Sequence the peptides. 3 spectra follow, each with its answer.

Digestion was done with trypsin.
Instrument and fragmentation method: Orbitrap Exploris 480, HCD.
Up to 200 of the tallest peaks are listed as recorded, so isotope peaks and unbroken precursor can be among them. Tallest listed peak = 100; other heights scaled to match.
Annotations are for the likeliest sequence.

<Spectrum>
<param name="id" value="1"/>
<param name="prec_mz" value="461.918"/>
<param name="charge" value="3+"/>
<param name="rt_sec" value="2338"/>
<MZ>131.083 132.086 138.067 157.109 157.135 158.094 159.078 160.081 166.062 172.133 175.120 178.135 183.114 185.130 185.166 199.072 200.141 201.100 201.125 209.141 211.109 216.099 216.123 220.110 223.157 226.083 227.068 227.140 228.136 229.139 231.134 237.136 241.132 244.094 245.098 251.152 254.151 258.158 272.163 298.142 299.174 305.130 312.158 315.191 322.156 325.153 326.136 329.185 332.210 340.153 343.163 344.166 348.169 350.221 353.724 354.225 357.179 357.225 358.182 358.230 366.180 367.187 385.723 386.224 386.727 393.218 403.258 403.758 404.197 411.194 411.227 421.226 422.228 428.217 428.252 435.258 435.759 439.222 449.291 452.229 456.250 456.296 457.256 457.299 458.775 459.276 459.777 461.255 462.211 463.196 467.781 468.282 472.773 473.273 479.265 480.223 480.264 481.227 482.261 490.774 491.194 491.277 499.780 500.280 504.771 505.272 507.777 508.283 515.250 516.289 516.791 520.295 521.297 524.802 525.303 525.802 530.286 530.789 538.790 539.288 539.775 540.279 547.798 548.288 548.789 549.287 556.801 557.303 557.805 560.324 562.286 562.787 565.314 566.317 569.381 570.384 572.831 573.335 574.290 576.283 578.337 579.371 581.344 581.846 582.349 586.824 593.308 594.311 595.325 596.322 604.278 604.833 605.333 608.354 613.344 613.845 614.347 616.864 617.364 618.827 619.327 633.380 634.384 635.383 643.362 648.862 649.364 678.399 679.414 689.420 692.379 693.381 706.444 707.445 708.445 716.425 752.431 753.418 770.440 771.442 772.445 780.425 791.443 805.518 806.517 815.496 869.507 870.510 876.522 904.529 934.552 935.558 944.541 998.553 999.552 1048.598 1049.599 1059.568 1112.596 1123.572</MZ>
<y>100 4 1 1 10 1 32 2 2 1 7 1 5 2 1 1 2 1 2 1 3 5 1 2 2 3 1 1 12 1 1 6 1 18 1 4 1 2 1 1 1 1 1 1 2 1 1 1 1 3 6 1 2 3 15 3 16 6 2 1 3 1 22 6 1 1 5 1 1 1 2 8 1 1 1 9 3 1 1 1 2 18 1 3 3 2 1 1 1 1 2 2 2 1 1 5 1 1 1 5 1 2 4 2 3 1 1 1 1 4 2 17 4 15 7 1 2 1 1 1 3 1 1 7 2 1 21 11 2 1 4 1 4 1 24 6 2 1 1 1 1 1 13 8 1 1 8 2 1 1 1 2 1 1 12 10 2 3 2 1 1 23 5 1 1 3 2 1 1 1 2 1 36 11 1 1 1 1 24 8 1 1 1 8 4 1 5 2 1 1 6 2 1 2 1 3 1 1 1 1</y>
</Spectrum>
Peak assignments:
175.120 → y1
322.156 → y2
421.226 → y3
520.295 → y4
633.380 → y5
770.440 → y6
385.723 → y6²⁺
869.507 → y7
435.258 → y7²⁺
998.553 → y8
499.780 → y8²⁺
1112.596 → y9
556.801 → y9²⁺
613.344 → y10²⁺
648.862 → y11²⁺
159.078 → b2
272.163 → b3
515.250 → b5
157.109 → y1-H2O
158.094 → y1-NH3
258.158 → y2-CH4SO
305.130 → y2-NH3
357.225 → y3-CH4SO
404.197 → y3-NH3
456.296 → y4-CH4SO
569.381 → y5-CH4SO
706.444 → y6-CH4SO
753.418 → y6-NH3
353.724 → y6-CH4SO²⁺
403.258 → y7-CH4SO²⁺
934.552 → y8-CH4SO
467.781 → y8-CH4SO²⁺
490.774 → y8-H2O²⁺
1048.598 → y9-CH4SO
524.802 → y9-CH4SO²⁺
547.798 → y9-H2O²⁺
548.288 → y9-NH3²⁺
581.344 → y10-CH4SO²⁺
604.833 → y10-NH3²⁺
616.864 → y11-CH4SO²⁺
254.151 → b3-H2O
131.083 → a2
456.250 → p-NH3³⁺
692.379 → p²⁺
157.135 → AL-CO internal
185.130 → AL internal
200.141 → LN-CO internal
209.141 → VH-CO internal
216.099 → NE-CO internal
223.157 → HL-CO internal
226.083 → NE-H2O internal
228.136 → LN internal
237.136 → VH internal
244.094 → NE internal
251.152 → HL internal
299.174 → ALN internal
325.153 → NEV-H2O internal
343.163 → NEV internal
348.169 → EVH-H2O internal
350.221 → VHL internal
357.179 → LNE internal
366.180 → EVH internal
428.217 → ALNE internal
449.291 → VHLV internal
479.265 → EVHL internal
480.223 → NEVH internal
132.086 → a2 13C
160.081 → b2 13C
229.139 → LN internal 13C
245.098 → NE internal 13C
344.166 → NEV internal 13C
354.225 → y6-CH4SO²⁺ 13C
358.182 → LNE internal 13C
358.230 → y3-CH4SO 13C
367.187 → EVH internal 13C
386.224 → y6²⁺ 13C
386.727 → y6²⁺ 13C2
403.758 → y7-CH4SO²⁺ 13C
422.228 → y3 13C
435.759 → y7²⁺ 13C
457.299 → y4-CH4SO 13C
481.227 → NEVH internal 13C
491.277 → y8-H2O²⁺ 13C
500.280 → y8²⁺ 13C
521.297 → y4 13C
525.303 → y9-CH4SO²⁺ 13C
525.802 → y9-CH4SO²⁺ 13C2
548.789 → y9-NH3²⁺ 13C
549.287 → y9-NH3²⁺ 13C2
557.303 → y9²⁺ 13C
557.805 → y9²⁺ 13C2
570.384 → y5-CH4SO 13C
581.846 → y10-CH4SO²⁺ 13C
582.349 → y10-CH4SO²⁺ 13C2
605.333 → y10-NH3²⁺ 13C
613.845 → y10²⁺ 13C
614.347 → y10²⁺ 13C2
617.364 → y11-CH4SO²⁺ 13C
634.384 → y5 13C
635.383 → y5 13C2
649.364 → y11²⁺ 13C
707.445 → y6-CH4SO 13C
708.445 → y6-CH4SO 13C2
771.442 → y6 13C
772.445 → y6 13C2
870.510 → y7 13C
935.558 → y8-CH4SO 13C
999.552 → y8 13C
1049.599 → y9-CH4SO 13C
Suggested sequence: SALNEVHLVVM(ox)R
Assignment confidence: 99%
Other possibilities: -
Theoretical neutral mass: 1382.7340 Da
Cleavages seen: 11 of 11

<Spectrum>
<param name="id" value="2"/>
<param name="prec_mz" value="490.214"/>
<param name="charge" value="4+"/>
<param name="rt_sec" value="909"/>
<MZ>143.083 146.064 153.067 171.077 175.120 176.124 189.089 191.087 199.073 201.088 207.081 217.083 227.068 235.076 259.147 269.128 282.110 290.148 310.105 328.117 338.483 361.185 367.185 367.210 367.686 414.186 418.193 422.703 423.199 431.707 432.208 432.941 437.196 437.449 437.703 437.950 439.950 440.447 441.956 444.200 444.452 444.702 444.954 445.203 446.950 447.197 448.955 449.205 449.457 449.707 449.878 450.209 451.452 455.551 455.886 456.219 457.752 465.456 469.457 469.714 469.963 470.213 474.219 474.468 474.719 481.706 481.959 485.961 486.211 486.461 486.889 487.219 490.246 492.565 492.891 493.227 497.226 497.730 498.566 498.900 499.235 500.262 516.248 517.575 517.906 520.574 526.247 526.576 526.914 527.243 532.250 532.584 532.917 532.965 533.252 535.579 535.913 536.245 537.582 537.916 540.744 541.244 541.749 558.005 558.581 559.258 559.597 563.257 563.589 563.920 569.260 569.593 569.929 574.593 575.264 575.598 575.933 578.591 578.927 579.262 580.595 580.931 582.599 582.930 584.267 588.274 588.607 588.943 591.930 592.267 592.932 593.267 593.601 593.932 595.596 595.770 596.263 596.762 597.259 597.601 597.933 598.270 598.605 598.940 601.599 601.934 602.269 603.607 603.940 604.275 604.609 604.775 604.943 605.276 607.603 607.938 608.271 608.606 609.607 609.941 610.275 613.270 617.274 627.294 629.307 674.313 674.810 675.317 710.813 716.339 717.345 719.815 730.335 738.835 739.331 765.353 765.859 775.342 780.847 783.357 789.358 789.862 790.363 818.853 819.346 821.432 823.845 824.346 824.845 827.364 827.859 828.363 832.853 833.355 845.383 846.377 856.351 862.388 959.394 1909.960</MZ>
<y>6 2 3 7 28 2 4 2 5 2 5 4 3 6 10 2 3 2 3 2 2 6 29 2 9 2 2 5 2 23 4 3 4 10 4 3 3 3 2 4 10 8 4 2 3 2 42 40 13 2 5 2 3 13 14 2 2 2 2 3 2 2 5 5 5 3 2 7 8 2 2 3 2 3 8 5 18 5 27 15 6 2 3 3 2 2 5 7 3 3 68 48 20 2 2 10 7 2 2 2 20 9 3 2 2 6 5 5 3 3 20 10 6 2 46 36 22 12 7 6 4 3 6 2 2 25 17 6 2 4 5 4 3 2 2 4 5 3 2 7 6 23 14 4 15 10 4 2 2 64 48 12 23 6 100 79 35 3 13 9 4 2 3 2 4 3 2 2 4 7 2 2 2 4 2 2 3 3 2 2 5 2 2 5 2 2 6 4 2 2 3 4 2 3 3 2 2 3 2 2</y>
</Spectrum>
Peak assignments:
175.120 → y1
290.148 → y2
361.185 → y3
259.147 → y4²⁺
367.185 → y6²⁺
431.707 → y7²⁺
497.226 → y8²⁺
540.744 → y9²⁺
455.551 → y11³⁺
498.566 → y12³⁺
532.250 → y13³⁺
862.388 → y14²⁺
575.264 → y14³⁺
604.275 → y15³⁺
235.076 → b2
500.262 → y4-NH3
629.307 → y5-NH3
716.339 → y6-NH3
845.383 → y7-NH3
422.703 → y7-H2O²⁺
595.770 → y10-H2O²⁺
596.263 → y10-NH3²⁺
674.313 → y11-NH3²⁺
738.835 → y12-NH3²⁺
789.358 → y13-NH3²⁺
171.077 → b2-CH4SO
207.081 → a2
474.219 → p-CH4SO⁴⁺
485.961 → p-NH3⁴⁺
189.089 → SE-CO internal
199.073 → SE-H2O internal
217.083 → SE internal
176.124 → y1 13C
367.686 → y6²⁺ 13C
432.208 → y7²⁺ 13C
455.886 → y11³⁺ 13C
456.219 → y11³⁺ 13C2
474.468 → p-CH4SO⁴⁺ 13C
474.719 → p-CH4SO⁴⁺ 13C2
486.211 → p-NH3⁴⁺ 13C
486.461 → p-NH3⁴⁺ 13C2
497.730 → y8²⁺ 13C
498.900 → y12³⁺ 13C
499.235 → y12³⁺ 13C2
532.584 → y13³⁺ 13C
532.917 → y13³⁺ 13C2
533.252 → y13³⁺ 13C3
541.244 → y9²⁺ 13C
541.749 → y9²⁺ 13C2
575.598 → y14³⁺ 13C
575.933 → y14³⁺ 13C2
596.762 → y10-NH3²⁺ 13C
597.259 → y10-NH3²⁺ 13C2
604.609 → y15³⁺ 13C
604.943 → y15³⁺ 13C2
605.276 → y15³⁺ 13C3
674.810 → y11-NH3²⁺ 13C
675.317 → y11-NH3²⁺ 13C2
717.345 → y6-NH3 13C
739.331 → y12-NH3²⁺ 13C
789.862 → y13-NH3²⁺ 13C
790.363 → y13-NH3²⁺ 13C2
Suggested sequence: M(ox)SETERQSMESERADR
Assignment confidence: 99%
Other possibilities: -
Theoretical neutral mass: 1956.8266 Da
Cleavages seen: 13 of 15

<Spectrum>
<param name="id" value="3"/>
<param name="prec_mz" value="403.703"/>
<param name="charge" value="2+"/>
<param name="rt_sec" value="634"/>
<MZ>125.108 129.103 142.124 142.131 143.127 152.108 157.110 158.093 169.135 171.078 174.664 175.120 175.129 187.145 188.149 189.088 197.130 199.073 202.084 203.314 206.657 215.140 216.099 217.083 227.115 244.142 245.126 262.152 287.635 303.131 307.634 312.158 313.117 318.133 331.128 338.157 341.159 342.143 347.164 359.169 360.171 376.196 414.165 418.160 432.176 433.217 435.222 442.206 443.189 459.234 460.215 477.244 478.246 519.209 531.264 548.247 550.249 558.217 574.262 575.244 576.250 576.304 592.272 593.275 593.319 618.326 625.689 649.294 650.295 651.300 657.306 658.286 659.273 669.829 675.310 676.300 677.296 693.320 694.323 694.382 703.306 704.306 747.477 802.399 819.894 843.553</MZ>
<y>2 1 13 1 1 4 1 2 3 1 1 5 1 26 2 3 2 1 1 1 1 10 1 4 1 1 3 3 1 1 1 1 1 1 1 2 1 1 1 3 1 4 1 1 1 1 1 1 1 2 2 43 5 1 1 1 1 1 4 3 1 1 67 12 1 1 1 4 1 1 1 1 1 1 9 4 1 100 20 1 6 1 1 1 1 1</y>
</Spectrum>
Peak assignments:
175.120 → y1
262.152 → y2
376.196 → y3
477.244 → y4
592.272 → y5
693.320 → y6
347.164 → y6²⁺
215.140 → b2
157.110 → y1-H2O
158.093 → y1-NH3
244.142 → y2-H2O
245.126 → y2-NH3
359.169 → y3-NH3
459.234 → y4-H2O
460.215 → y4-NH3
574.262 → y5-H2O
575.244 → y5-NH3
287.635 → y5-H2O²⁺
675.310 → y6-H2O
676.300 → y6-NH3
338.157 → y6-H2O²⁺
197.130 → b2-H2O
312.158 → b3-H2O
187.145 → a2
189.088 → TD-CO internal
199.073 → TD-H2O internal
202.084 → NS internal
216.099 → TN internal
217.083 → TD internal
303.131 → TNS internal
313.117 → DTN-H2O internal
318.133 → TDT internal
331.128 → DTN internal
418.160 → DTNS internal
432.176 → TDTN internal
188.149 → a2 13C
360.171 → y3-NH3 13C
478.246 → y4 13C
576.250 → y5-NH3 13C
593.275 → y5 13C
694.323 → y6 13C
Suggested sequence: ITDTNSR
Assignment confidence: 99%
Other possibilities: -
Theoretical neutral mass: 805.3930 Da
Cleavages seen: 6 of 6